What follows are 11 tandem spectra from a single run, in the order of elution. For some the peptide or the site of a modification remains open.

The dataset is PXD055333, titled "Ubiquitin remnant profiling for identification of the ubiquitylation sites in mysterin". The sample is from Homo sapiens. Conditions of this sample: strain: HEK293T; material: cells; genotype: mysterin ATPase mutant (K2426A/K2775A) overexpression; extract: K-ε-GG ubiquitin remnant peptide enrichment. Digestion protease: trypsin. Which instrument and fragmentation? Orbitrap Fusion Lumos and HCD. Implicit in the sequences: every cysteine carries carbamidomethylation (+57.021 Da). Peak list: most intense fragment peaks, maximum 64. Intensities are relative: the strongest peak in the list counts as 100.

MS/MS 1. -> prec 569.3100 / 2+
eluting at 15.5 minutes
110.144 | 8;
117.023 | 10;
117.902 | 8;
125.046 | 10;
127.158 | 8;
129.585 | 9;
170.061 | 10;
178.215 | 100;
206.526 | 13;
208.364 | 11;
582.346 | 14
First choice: ANQK(gg)HQGLK
Posterior probability: 60%
Precursor neutral mass: 1136.605 Da
Explained peaks: {"y5": 582.346}

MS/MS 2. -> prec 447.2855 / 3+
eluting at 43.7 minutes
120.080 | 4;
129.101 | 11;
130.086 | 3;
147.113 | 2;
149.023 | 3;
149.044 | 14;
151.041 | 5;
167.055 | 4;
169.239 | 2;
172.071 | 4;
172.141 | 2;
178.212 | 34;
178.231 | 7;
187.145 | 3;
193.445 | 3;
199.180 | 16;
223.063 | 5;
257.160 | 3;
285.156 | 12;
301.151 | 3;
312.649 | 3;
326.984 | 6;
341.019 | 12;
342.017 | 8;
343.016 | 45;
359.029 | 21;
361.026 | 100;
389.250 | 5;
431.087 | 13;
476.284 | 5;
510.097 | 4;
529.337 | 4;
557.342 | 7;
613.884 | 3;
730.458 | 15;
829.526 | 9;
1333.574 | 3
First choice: LLGNLVVK(gg)NKK
Posterior probability: 70%
Alternative assignments: LLGNLVVKNK(gg)K, probability 30%
Precursor neutral mass: 1338.835 Da
Explained peaks under the best match: {"y1-H2O": 129.101, "y1-NH3": 130.086, "y1": 147.113, "a2": 199.180, "y3": 389.250, "y9++": 557.342, "y10++": 613.884, "y5": 730.458, "y6": 829.526}

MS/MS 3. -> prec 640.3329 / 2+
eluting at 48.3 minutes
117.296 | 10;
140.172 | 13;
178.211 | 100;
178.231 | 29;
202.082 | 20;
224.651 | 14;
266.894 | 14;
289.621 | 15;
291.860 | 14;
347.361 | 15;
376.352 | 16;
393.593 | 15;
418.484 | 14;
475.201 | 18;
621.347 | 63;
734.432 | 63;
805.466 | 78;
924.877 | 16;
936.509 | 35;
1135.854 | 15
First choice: AASNMALGK(gg)FR
Posterior probability: 90%
Mass error: +0.7 ppm
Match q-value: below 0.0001
Precursor neutral mass: 1278.651 Da
Explained peaks: {"internal SN": 202.082, "b5": 475.201, "y4": 621.347, "y5": 734.432, "y6": 805.466, "y7": 936.509}

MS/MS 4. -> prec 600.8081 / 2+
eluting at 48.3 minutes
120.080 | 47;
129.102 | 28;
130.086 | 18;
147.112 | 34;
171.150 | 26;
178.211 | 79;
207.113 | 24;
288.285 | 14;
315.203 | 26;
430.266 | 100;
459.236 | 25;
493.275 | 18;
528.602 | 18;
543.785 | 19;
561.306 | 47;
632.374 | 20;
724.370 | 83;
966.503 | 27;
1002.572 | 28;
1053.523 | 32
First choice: FSK(gg)YMPSVK
Posterior probability: 99%
Mass error: +0.6 ppm
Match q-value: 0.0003
Precursor neutral mass: 1199.602 Da
Explained peaks: {"immonium F": 120.080, "y1-H2O": 129.102, "y1-NH3": 130.086, "y1": 147.112, "a2": 207.113, "y3-H2O": 315.203, "y4": 430.266, "b3-H2O": 459.236, "y5": 561.306, "y6": 724.370, "y7": 966.503}

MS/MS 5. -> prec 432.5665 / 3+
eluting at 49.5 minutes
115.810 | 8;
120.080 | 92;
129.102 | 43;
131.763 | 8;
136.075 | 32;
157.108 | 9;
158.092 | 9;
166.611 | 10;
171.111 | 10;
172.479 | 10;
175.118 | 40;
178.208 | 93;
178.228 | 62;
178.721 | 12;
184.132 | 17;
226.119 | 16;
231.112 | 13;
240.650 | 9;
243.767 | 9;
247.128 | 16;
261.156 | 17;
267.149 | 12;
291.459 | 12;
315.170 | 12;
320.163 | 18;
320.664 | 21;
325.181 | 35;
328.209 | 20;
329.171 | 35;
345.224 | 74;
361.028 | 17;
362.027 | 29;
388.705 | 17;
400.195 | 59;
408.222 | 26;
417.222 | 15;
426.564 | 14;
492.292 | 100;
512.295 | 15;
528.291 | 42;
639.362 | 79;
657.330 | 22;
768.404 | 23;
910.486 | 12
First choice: RQDKEFFGLR
Posterior probability: 99%
Mass error: -0.4 ppm
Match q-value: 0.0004
Precursor neutral mass: 1294.678 Da
Explained peaks: {"immonium F": 120.080, "y1-H2O": 157.108, "y1-NH3": 158.092, "internal GL": 171.111, "y1": 175.118, "b5-H2O++": 320.163, "b5++": 329.171, "y3": 345.224, "b3": 400.195, "precursor-H2O+++": 426.564, "y4": 492.292, "b4": 528.291, "y5": 639.362, "b5": 657.330, "y6": 768.404}

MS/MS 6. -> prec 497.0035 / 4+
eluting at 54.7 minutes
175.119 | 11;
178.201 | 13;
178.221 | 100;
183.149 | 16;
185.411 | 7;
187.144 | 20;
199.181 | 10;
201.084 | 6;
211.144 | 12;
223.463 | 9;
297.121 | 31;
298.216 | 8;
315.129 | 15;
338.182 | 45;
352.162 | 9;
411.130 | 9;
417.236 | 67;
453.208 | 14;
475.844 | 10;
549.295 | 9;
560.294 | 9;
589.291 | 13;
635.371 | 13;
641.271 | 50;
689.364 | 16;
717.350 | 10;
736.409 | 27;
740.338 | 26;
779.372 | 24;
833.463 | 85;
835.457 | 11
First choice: FKQEGVLNSK(gg)VGMDYR
Posterior probability: 85%
Mass error: +0.6 ppm
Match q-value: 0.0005
Precursor neutral mass: 1983.985 Da
Explained peaks: {"y1": 175.119, "internal QEG-H2O": 297.121, "internal QEG": 315.129, "y2": 338.182, "y3": 453.208, "y5": 641.271, "b6": 689.364, "y6": 740.338}

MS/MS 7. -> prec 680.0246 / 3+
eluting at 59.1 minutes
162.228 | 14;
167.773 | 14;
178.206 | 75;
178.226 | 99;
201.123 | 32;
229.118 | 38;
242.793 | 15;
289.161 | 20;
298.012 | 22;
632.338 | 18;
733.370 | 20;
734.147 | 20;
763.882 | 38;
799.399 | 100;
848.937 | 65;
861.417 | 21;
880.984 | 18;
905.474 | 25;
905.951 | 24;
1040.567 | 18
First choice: EVIVAK(gg)DEVAHTLTENR
Posterior probability: 99%
Mass error: +1.4 ppm
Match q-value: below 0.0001
Precursor neutral mass: 2037.052 Da
Explained peaks: {"a2": 201.123, "b2": 229.118, "y2": 289.161, "y5": 632.338, "y12++": 763.882, "y13++": 799.399, "y14++": 848.937, "y15++": 905.474}

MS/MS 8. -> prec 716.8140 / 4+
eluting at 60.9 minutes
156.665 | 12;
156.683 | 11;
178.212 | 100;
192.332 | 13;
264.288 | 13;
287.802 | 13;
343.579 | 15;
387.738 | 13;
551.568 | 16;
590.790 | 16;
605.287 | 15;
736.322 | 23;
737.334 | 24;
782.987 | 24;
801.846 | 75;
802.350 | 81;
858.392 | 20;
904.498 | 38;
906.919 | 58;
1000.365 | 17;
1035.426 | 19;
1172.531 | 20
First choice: ETMCSSK(gg)NPIMSQCFDRSELSDK
Posterior probability: 60%
Precursor neutral mass: 2863.227 Da
Explained peaks: {"y12++": 736.322, "y13++": 801.846, "y13++ iso1": 802.350, "y14++": 858.392, "y15++": 906.919}

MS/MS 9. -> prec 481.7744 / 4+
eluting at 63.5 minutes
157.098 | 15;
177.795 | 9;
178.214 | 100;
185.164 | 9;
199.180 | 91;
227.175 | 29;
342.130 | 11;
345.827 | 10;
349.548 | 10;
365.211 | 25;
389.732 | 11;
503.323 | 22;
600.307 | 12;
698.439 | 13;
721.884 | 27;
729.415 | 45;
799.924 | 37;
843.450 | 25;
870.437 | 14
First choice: LLVGVDEK(gg)LNPEDIKK
Posterior probability: 90%
Mass error: +0.4 ppm
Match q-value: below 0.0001
Precursor neutral mass: 1923.068 Da
Explained peaks: {"internal VG": 157.098, "a2": 199.180, "b2": 227.175, "internal PED": 342.130, "y6++": 365.211, "y4": 503.323, "y11++": 721.884, "y6": 729.415, "y13++": 799.924, "y7": 843.450}

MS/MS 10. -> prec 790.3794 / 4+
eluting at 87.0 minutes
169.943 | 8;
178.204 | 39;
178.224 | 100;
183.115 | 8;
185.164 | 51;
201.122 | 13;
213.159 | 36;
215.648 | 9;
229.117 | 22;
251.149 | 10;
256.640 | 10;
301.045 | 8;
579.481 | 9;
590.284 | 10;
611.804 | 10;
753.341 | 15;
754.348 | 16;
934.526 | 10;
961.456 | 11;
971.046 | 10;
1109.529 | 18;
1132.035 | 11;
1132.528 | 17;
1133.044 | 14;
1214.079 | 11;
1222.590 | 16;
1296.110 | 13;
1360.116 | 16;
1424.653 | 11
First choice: LVVEEYYEVLDHCSSILNK(gg)YDDNVK
Posterior probability: 90%
Mass error: -0.9 ppm
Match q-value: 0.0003
Precursor neutral mass: 3157.488 Da
Explained peaks: {"a2": 185.164, "b2": 213.159, "y5": 590.284, "y9++": 611.804, "y6": 753.341, "y15++": 961.456, "y8": 1109.529, "y18++": 1132.035, "y18++ iso1": 1132.528, "y9": 1222.590}

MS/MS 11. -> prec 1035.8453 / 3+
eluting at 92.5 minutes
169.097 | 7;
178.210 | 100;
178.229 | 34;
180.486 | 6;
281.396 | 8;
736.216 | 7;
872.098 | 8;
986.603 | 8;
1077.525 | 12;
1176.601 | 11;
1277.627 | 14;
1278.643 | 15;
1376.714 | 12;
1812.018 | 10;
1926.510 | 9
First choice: MLLADQGQSWK(gg)EEVVTVETWQEGSLK
Posterior probability: 60%
Precursor neutral mass: 3104.514 Da
Explained peaks: {"y9": 1077.525, "y10": 1176.601, "y11": 1277.627, "y12": 1376.714}